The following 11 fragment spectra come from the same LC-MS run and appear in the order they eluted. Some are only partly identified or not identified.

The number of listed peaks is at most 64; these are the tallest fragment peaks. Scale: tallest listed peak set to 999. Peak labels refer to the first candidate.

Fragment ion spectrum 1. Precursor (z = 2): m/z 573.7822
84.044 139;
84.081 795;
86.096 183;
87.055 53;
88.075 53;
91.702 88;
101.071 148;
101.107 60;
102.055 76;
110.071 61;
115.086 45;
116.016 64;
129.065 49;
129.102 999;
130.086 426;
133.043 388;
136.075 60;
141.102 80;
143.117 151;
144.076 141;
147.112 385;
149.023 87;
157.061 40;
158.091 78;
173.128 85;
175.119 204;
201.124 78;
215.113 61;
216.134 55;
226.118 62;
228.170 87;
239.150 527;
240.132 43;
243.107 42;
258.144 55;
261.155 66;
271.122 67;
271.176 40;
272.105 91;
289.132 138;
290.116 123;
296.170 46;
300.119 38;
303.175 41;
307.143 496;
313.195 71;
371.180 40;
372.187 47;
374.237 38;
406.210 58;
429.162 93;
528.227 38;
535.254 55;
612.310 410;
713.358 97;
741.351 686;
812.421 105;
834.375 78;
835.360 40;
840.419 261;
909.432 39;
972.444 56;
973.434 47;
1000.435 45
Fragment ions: 84.044 = immonium E-H2O; 84.081 = immonium K-NH3; 101.107 = immonium K; 102.055 = immonium E; 129.102 = a1; 130.086 = y1-NH3; 133.043 = immonium C(cam); 147.112 = y1; 289.132 = y2-H2O; 290.116 = y2-NH3; 296.170 = b2-NH3; 300.119 = internal PSD; 307.143 = y2; 313.195 = b2; 371.180 = b6++; 406.210 = y3; 429.162 = internal PSDE; 528.227 = internal PSDEV; 535.254 = y4; 612.310 = b5; 713.358 = a6; 741.351 = b6; 812.421 = a7; 834.375 = y7; 840.419 = b7; 972.444 = y8-H2O; 973.434 = y8-NH3
Interpretation: (+57.02)-VRPSDEVC(+57.02)K
Probability correct: 70%

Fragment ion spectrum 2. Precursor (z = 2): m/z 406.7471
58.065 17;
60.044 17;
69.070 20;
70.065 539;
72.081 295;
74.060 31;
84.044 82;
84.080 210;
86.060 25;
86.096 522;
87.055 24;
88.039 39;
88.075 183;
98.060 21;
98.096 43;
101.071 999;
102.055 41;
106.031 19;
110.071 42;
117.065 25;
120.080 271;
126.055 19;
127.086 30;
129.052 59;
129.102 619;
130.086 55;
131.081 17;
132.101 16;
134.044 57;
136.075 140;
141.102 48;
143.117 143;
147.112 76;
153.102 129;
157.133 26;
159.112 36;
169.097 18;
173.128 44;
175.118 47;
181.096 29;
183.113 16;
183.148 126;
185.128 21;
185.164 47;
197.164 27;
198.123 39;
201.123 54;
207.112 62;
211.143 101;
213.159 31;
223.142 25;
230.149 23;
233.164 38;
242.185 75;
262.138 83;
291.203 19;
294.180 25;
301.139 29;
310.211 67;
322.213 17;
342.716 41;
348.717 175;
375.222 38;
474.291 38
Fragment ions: 70.065 = immonium P; 72.081 = immonium V; 84.080 = immonium K-NH3; 86.096 = immonium L/I; 88.039 = immonium D; 101.071 = a1; 134.044 = y1; 183.148 = internal PL-CO; 185.164 = internal LV-CO; 198.123 = a2; 211.143 = internal PL; 213.159 = internal LV; 242.185 = internal LK; 262.138 = y2; 310.211 = internal PLV; 342.716 = y6++; 375.222 = y3; 474.291 = y4
Interpretation: (+57.02)-APLVLKD
Probability correct: 35%
Alternative assignments: QLPVLDK, probability 30%

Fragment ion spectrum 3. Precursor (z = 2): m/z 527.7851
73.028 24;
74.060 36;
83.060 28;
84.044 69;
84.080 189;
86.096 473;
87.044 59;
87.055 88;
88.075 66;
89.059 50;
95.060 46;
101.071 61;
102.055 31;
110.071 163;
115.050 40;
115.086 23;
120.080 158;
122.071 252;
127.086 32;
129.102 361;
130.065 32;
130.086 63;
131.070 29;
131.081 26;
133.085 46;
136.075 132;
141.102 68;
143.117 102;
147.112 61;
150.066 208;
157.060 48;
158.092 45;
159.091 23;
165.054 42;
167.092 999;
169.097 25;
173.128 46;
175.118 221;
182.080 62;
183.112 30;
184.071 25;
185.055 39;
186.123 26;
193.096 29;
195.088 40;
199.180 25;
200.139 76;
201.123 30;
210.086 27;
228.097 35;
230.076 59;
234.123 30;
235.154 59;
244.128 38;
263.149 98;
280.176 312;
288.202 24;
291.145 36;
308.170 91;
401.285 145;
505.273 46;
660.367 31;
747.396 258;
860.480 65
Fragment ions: 86.096 = immonium L/I; 110.071 = immonium H; 158.092 = y1-NH3; 167.092 = a1; 173.128 = internal LS-CO; 175.118 = y1; 183.112 = internal LS-H2O; 195.088 = b1; 201.123 = internal LS; 280.176 = a2; 288.202 = y2; 308.170 = b2; 401.285 = y3; 660.367 = y6; 747.396 = y7; 860.480 = y8
Interpretation: (+57.02)-HLSSGDLLR
Probability correct: 75%
Alternative assignments: H(+57.02)LSSGDLLR, probability 15%

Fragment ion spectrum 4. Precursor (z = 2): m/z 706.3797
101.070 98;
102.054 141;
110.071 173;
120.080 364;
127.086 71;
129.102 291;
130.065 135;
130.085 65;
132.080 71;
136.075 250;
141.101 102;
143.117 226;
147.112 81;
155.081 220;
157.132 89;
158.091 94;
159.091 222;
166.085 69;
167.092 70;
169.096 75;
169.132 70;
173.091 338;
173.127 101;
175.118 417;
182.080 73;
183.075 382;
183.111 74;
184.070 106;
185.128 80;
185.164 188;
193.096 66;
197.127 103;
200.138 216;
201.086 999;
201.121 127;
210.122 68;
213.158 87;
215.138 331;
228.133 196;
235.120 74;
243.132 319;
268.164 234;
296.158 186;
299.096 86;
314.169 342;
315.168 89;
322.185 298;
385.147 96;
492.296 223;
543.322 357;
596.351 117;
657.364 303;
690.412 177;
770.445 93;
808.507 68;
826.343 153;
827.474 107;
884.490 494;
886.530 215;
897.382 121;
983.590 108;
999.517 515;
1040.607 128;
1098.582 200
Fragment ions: 102.054 = a1; 141.101 = internal PA-CO; 157.132 = internal AI-CO; 158.091 = y1-NH3; 169.096 = internal PA; 173.091 = a2; 173.127 = internal SL-CO; 175.118 = y1; 183.075 = b2-H2O; 183.111 = internal SL-H2O; 185.128 = internal AI; 185.164 = internal IV-CO; 200.138 = internal IN-CO; 201.086 = b2; 201.121 = internal SL; 213.158 = internal IV; 228.133 = internal IN; 296.158 = b3-H2O; 314.169 = b3; 543.322 = y5; 657.364 = y6; 770.445 = y7; 827.474 = y8; 884.490 = y9; 999.517 = y10; 1098.582 = y11
Interpretation: EAIVDGGINPASLR
Probability correct: 99%
Error: -1.3 ppm | Matched intensity: 52% | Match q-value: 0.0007 | Peptide ends: one end was not made by the enzyme | Residues whose order the peaks leave open: E1-A2, P10-L13

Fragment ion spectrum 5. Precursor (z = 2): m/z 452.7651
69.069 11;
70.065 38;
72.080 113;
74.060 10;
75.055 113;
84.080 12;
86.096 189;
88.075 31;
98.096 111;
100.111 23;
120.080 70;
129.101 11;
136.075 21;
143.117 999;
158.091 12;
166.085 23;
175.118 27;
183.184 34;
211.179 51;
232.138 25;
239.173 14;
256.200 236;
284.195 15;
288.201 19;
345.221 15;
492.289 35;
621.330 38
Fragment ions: 86.096 = immonium L/I; 120.080 = immonium F; 143.117 = a1; 158.091 = y1-NH3; 175.118 = y1; 232.138 = y2; 256.200 = a2; 284.195 = b2; 345.221 = y3; 492.289 = y4; 621.330 = y5
Interpretation: (+57.02)-ILEFLGR
Probability correct: 75%

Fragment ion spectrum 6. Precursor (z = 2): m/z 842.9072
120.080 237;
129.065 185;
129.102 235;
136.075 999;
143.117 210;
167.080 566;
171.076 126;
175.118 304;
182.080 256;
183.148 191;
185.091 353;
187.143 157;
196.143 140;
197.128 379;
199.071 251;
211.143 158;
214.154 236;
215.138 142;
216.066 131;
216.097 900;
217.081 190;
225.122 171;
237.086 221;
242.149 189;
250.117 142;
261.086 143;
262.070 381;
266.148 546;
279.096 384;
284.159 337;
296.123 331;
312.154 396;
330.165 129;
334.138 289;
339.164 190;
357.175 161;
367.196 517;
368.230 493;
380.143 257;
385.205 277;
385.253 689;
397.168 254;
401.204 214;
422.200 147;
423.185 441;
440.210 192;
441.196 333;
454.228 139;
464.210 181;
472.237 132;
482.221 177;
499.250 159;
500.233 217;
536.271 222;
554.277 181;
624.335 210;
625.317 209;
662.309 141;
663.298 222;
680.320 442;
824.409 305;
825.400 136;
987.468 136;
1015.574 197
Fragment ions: 136.075 = immonium Y; 182.080 = y1; 214.154 = a2; 225.122 = b2-NH3; 242.149 = b2; 266.148 = internal PSV-H2O; 279.096 = y2-NH3; 284.159 = internal PSV; 296.123 = y2; 312.154 = internal IDT-H2O; 330.165 = internal IDT; 339.164 = b3-H2O; 357.175 = b3; 380.143 = y3-NH3; 385.205 = internal LAAE; 397.168 = y3; 401.204 = internal DTLA; 440.210 = b4-H2O; 441.196 = b4-NH3; 499.250 = internal PSVTN; 554.277 = b5-NH3; 624.335 = b6-H2O; 625.317 = b6-NH3; 662.309 = y6-H2O; 663.298 = y6-NH3; 680.320 = y6; 824.409 = b8-H2O; 825.400 = b8-NH3; 987.468 = b9-H2O
Interpretation: QIDTLAAEYPSVTNY
Probability correct: 90%
Error: +0.4 ppm | Matched intensity: 45% | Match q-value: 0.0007 | Peptide ends: one end was not made by the enzyme | Residues whose order the peaks leave open: Q1-I2, T4-Y9, P10-V12

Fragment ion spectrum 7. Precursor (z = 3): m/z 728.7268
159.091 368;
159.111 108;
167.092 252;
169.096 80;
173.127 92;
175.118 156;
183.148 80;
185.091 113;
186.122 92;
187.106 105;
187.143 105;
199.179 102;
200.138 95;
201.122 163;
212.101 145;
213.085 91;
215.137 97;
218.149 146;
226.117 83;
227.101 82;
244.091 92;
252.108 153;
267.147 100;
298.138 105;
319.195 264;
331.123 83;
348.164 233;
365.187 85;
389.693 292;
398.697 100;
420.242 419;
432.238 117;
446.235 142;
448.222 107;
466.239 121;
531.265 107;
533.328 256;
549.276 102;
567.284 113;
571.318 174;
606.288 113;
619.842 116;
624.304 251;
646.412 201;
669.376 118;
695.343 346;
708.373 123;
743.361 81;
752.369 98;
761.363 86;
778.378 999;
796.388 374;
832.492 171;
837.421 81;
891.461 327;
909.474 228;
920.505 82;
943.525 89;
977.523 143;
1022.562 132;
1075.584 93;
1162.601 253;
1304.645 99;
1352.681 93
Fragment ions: 159.091 = immonium W; 167.092 = a1; 187.143 = internal LT-CO; 200.138 = y2-H2O; 201.122 = y2-NH3; 215.137 = internal LT; 218.149 = y2; 244.091 = internal DQ; 252.108 = b2; 319.195 = y3; 331.123 = internal SDQ; 365.187 = b3; 389.693 = b8-H2O++; 398.697 = b8++; 420.242 = y4; 446.235 = b9-H2O++; 448.222 = b4-H2O; 466.239 = b4; 533.328 = y5; 549.276 = b5-H2O; 567.284 = b5; 606.288 = b6-H2O; 624.304 = b6; 646.412 = y6; 695.343 = b7; 761.363 = b14-NH3++; 778.378 = b8-H2O; 796.388 = b8; 832.492 = y7; 891.461 = b9-H2O; 909.474 = b9; 943.525 = y8-NH3; 1022.562 = b10; 1075.584 = y9; 1162.601 = y10; 1352.681 = b13
Interpretation: (+57.02)-HGLTTGATLISDQWLLTTAK
Probability correct: 60%
Alternative assignments: H(+57.02)GLTTGATLISDQWLLTTAK, probability 10%

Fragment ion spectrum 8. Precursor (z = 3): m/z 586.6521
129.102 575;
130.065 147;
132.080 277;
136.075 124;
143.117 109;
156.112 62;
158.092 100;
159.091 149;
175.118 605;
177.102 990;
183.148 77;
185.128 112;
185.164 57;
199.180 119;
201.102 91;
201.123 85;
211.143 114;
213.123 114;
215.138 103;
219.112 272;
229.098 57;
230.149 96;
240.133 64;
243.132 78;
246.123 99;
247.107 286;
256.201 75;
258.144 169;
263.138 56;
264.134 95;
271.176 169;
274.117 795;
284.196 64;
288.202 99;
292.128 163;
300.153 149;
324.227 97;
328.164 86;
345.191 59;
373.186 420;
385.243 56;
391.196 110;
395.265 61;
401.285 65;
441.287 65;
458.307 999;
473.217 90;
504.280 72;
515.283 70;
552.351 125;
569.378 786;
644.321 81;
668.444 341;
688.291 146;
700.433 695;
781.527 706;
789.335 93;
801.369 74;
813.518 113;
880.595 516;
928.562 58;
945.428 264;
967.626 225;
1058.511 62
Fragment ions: 129.102 = a1; 158.092 = y1-NH3; 159.091 = immonium W; 175.118 = y1; 230.149 = a2; 240.133 = b2-H2O; 258.144 = b2; 271.176 = y2-NH3; 284.196 = internal GLI; 288.202 = y2; 300.153 = internal IEG; 401.285 = y3; 458.307 = y4; 473.217 = b7++; 515.283 = b4; 644.321 = b5; 700.433 = y6; 813.518 = y7; 945.428 = b7; 1058.511 = b8
Interpretation: (+57.02)-VTKEEWDIIEGLIR
Probability correct: 70%

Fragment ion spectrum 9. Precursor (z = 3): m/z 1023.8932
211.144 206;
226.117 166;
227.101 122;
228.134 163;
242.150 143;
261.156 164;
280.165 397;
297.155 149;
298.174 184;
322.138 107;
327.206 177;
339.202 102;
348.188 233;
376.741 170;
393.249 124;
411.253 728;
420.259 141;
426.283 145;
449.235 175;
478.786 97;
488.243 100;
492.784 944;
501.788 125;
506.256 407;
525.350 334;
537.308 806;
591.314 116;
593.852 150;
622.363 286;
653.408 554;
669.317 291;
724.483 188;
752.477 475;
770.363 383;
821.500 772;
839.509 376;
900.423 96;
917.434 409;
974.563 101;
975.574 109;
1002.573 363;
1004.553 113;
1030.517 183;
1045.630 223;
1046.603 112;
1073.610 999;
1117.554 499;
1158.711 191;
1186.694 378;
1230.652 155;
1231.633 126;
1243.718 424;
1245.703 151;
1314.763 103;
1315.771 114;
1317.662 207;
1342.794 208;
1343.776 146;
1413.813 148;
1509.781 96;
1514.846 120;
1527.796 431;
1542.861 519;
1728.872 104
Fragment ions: 211.144 = internal PL; 227.101 = internal EP; 228.134 = internal VQ; 242.150 = internal AIG; 261.156 = y2; 280.165 = internal PLS-H2O; 298.174 = internal PLS; 322.138 = internal SYA; 327.206 = b5++; 348.188 = y3; 376.741 = b6++; 411.253 = b7-H2O++; 420.259 = b7++; 426.283 = b3; 449.235 = y4; 488.243 = y5-H2O; 492.784 = b8-H2O++; 501.788 = b8++; 506.256 = y5; 525.350 = b4; 537.308 = b9++; 593.852 = b10++; 622.363 = b11++; 653.408 = b5; 669.317 = y6; 724.483 = a6; 752.477 = b6; 770.363 = y7; 821.500 = b7-H2O; 839.509 = b7; 900.423 = y8-NH3; 917.434 = y8; 1002.573 = b8; 1030.517 = y9; 1073.610 = b9; 1117.554 = y10; 1186.694 = b10; 1230.652 = y11; 1243.718 = b11; 1317.662 = y12; 1342.794 = b12; 1413.813 = b13; 1509.781 = y14-H2O; 1527.796 = y14; 1542.861 = b14
Interpretation: (+57.02)-RVLVQVSYAIGVAEPLSISIFTYGTSNK
Probability correct: 75%

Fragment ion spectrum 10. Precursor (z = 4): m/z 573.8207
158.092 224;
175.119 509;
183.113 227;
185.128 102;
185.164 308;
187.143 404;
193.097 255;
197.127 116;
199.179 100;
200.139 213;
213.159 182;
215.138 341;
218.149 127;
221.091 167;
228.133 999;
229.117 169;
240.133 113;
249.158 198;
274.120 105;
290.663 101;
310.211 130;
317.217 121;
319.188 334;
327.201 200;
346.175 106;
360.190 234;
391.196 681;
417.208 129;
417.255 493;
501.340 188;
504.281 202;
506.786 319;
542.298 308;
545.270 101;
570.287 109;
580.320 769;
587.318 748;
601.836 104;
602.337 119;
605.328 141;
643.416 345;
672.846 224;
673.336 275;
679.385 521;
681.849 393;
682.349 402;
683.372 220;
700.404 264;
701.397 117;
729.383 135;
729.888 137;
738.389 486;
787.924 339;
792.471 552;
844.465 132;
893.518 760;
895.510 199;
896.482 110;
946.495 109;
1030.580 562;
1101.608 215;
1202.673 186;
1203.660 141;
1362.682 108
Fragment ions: 158.092 = y1-NH3; 175.119 = y1; 185.164 = internal LV-CO; 187.143 = internal LT-CO; 193.097 = internal GY-CO; 197.127 = internal LT-H2O; 200.139 = a2; 213.159 = internal LV; 215.138 = internal LT; 221.091 = internal GY; 228.133 = b2; 274.120 = internal LC(+57.02); 290.663 = y5++; 391.196 = b3; 417.255 = y4; 504.281 = b4; 506.786 = y9-H2O++; 580.320 = y5; 587.318 = b5-H2O; 601.836 = y11++; 602.337 = y11++ isotope; 605.328 = b5; 672.846 = y12-H2O++; 673.336 = y12-NH3++; 679.385 = y6; 681.849 = y12++; 682.349 = y12++ isotope; 700.404 = b6-H2O; 729.383 = y13-H2O++; 729.888 = y13-H2O++ isotope; 738.389 = y13++; 787.924 = y14++; 792.471 = y7; 844.465 = y15++; 893.518 = y8; 1030.580 = y9; 1101.608 = y10; 1202.673 = y11; 1362.682 = y12
Interpretation: (+57.02)-LGYLTLVLC(+57.02)TAHTLVYGGKR
Probability correct: 70%

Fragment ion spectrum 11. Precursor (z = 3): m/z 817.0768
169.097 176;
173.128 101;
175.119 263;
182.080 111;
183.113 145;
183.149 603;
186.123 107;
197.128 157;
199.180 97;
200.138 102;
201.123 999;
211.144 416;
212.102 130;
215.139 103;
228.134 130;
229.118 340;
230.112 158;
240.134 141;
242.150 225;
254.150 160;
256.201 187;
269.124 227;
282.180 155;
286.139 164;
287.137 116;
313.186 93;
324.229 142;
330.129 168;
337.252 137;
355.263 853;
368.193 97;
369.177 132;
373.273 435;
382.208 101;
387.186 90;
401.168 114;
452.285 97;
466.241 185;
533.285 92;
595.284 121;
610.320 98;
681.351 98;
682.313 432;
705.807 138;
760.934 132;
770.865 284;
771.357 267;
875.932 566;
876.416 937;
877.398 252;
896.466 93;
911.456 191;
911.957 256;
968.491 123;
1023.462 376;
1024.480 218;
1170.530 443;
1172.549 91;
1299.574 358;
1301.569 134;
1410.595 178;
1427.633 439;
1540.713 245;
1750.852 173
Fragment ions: 169.097 = internal AP; 175.119 = y1; 183.149 = internal PI-CO; 201.123 = a2; 211.144 = internal PI; 212.102 = internal TQ-H2O; 229.118 = b2; 230.112 = internal TQ; 242.150 = internal QL; 269.124 = internal GTQ-H2O; 282.180 = internal LAP; 286.139 = b3; 287.137 = internal GTQ; 313.186 = internal QLA; 324.229 = internal PII; 369.177 = b4-H2O; 387.186 = b4; 452.285 = internal PIIQ; 466.241 = y3; 595.284 = y4; 610.320 = b6-H2O; 681.351 = b7-H2O; 682.313 = y5; 705.807 = y10-NH3++; 770.865 = y11++; 875.932 = y13++; 911.456 = y14++; 911.957 = y14++ isotope; 1023.462 = y7; 1170.530 = y8; 1299.574 = y9; 1410.595 = y10-NH3; 1427.633 = y10; 1540.713 = y11; 1750.852 = y13
Interpretation: DLGTQLAPIIQEFFH(+57.02)SEQYR
Probability correct: 75%

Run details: Experimental condition: genotype: wild type. enzyme=trypsin. The fragments were produced by HCD.